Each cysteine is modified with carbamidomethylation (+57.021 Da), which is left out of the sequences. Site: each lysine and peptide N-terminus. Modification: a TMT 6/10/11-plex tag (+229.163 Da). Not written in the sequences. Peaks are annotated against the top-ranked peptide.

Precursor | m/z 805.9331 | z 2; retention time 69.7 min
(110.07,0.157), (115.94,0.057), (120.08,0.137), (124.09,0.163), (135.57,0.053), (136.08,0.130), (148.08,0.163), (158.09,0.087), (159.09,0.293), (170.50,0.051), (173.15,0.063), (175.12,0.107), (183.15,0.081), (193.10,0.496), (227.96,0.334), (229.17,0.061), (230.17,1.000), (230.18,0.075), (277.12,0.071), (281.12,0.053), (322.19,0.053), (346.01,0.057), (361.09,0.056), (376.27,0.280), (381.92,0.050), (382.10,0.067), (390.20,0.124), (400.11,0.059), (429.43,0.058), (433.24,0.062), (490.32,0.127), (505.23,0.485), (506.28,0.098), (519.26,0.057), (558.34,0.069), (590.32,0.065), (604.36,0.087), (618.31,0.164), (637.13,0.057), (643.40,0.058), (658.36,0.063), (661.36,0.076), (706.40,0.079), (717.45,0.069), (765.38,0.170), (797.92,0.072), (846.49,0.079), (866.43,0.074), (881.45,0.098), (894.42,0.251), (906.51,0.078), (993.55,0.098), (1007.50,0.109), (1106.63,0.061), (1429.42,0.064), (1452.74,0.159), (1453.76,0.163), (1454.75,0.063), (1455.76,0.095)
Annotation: {"376.27": "y1 +K", "490.32": "y2 +N", "604.36": "y3 +N", "717.45": "y4 +L", "846.49": "y5 +E", "993.55": "y6 +F", "1106.63": "y7 +I", "390.20": "b1 +C", "505.23": "b2 +D", "618.31": "b3 +I", "765.38": "b4 +F", "894.42": "b5 +E", "1007.50": "b6 +L", "590.32": "a3", "866.43": "a5", "120.08": "immonium F", "230.17": "tag ion"}
Likeliest peptide: CDIFELNNK, 0.99
Modifications: only the fixed ones
Molecular formula: C65[13C]8H117N15[15N]2O21S
Calculated mass: 1609.8540 Da
Bonds covered: 8 of 8
Measured neutral mass: 1609.852 Da
Residues whose order the peaks leave open: none

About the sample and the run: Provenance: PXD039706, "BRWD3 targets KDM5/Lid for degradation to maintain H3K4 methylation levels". The origin of the sample is Drosophila melanogaster. Sample conditions: material: embryos; time: 18-24 h after egg laying; extract: anti-HA immunoprecipitation; mixed conditions: BRWD3-HA IP and Oregon-R control IP, 3 replicates each. Proteolytic enzyme: trypsin. Measured on Orbitrap Fusion (HCD).